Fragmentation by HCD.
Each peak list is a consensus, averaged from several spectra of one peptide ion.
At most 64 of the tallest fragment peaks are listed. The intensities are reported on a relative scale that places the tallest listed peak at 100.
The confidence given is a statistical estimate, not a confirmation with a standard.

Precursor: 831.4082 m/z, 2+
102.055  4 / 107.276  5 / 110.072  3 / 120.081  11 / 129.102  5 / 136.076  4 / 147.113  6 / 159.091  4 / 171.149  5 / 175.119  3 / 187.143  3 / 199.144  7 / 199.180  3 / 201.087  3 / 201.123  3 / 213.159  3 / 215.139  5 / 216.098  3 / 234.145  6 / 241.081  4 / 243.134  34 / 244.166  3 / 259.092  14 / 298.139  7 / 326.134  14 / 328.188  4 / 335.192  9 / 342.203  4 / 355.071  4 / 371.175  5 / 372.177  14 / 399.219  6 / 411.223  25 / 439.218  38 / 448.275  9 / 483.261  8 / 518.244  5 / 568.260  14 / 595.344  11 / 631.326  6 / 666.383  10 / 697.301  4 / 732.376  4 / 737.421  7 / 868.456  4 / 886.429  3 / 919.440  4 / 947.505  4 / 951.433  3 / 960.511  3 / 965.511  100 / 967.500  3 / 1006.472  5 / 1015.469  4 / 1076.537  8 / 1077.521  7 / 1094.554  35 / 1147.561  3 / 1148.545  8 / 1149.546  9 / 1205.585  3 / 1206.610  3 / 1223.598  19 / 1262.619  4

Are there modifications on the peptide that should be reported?
Yes, report cyclisation to pyroglutamate on Q1.

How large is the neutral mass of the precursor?
The neutral mass is 1660.802 Da, from (m/z − 1.00728) × 2.

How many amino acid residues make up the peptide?
It has 15 residues.

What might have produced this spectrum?
Q[-17.0265]DVLEEPMAAFLTSK - confident, 99%

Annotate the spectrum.
Imm-E 102.055, Imm-F 120.081, y1-H2O 129.102, y1 147.113, int(LT-CO) 187.143, int(VL) 213.159, int(LT) 215.139, y2 234.145, int(EE-H2O) 241.081, int(LE) 243.134, int(EE) 259.092, a3 298.139, b3 326.134, int(DVL) 328.188, y3 335.192, int(VLE) 342.203, int(PMAA) 371.175, int(LEE) 372.177, a4 411.223, b4 439.218, y4 448.275, y9²⁺ 483.261, int(PMAAF) 518.244, b5 568.260, y5 595.344, int(PMAAFL) 631.326, y6 666.383, b6 697.301, y7 737.421, y8 868.456, y9-H2O 947.505, y9 965.511, y10-H2O 1076.537, y10-NH3 1077.521, y10 1094.554, y11-H2O 1205.585, y11 1223.598

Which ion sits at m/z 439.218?
m/z 439.218, ion b4, the first 4 residues (QDVL), charge 1+.

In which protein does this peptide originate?
Putative xanthine dehydrogenase molybdenum-binding subunit XdhA (xdhA, Q46799), residues 241 to 255.

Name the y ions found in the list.
y1, y2, y3, y4, y5, y6, y7, y8, y9, y10 and y11.